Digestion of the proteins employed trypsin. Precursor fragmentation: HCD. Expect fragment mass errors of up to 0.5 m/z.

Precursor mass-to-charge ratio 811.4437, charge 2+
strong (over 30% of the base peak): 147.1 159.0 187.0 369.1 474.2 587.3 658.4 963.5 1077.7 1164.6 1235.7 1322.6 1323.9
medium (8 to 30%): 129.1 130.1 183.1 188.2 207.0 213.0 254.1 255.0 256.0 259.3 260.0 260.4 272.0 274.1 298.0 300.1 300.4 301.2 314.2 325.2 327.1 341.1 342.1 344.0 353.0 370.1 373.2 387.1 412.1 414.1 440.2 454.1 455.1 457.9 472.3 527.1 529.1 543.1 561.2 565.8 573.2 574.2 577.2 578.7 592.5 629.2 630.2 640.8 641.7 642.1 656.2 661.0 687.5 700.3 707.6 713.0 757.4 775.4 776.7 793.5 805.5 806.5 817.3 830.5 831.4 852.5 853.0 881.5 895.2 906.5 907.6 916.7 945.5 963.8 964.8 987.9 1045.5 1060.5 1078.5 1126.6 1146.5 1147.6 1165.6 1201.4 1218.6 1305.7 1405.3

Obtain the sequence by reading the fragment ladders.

Neutral mass 1620.873 Da (precursor m/z 811.4437, 2+).

From a start of water plus a proton (19.018), the y ions read from the C-terminal end:
y1 147.1: +128.1 = K/Q
y2 260.0: +112.9 = L/I
y3 373.2: +113.2 = L/I
y4 474.2: +101.0 = T
y5 587.3: +113.1 = L/I
y6 658.4: +71.1 = A
y7 805.5: +147.1 = F
y8 906.5: +101.0 = T
y9 963.5: +57.0 = G
y10 1077.7: +114.2 = N
y11 1164.6: +86.9 = S
y12 1235.7: +71.1 = A
y13 1322.6: +86.9 = S
Mass difference, last y ion to MH+: 299.3 = perhaps L/I + W (order unknown)

Reading the b ions from the N-terminus, with a proton (1.007) as the start:
b 187.0: +186.0 = perhaps W, or A + D, or E + G, or S + V (order unknown)
b 300.1: +113.1 = L/I
b 387.1: +87.0 = S
b 817.3: +430.2 = a gap (residues unknown)

These steps get as far as [gap 186.0]LSASNGTFALTLL(K/Q), leaving the gaps open. Mass does not tell L from I, so L stands for either.

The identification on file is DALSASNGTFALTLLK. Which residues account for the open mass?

DA accounts for the 186.0 gap (calc. 186.064).
Total: 1620.872 Da calculated, 1620.873 Da from the precursor.

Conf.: 99%
Fragment annotation:
129.1,y1-H2O
147.1,y1
159.0,a2
187.0,b2
260.0,y2
272.0,a3
300.1,b3
369.1,b4-H2O
373.2,y3
387.1,b4
440.2,b5-H2O
474.2,y4
587.3,y5
658.4,y6
805.5,y7
817.3,b9
906.5,y8
945.5,y9-H2O
963.5,y9
1060.5,y10-NH3
1077.7,y10
1078.5,y10 iso1
1147.6,y11-NH3
1164.6,y11
1165.6,y11 iso1
1218.6,y12-NH3
1235.7,y12
1305.7,y13-NH3
1322.6,y13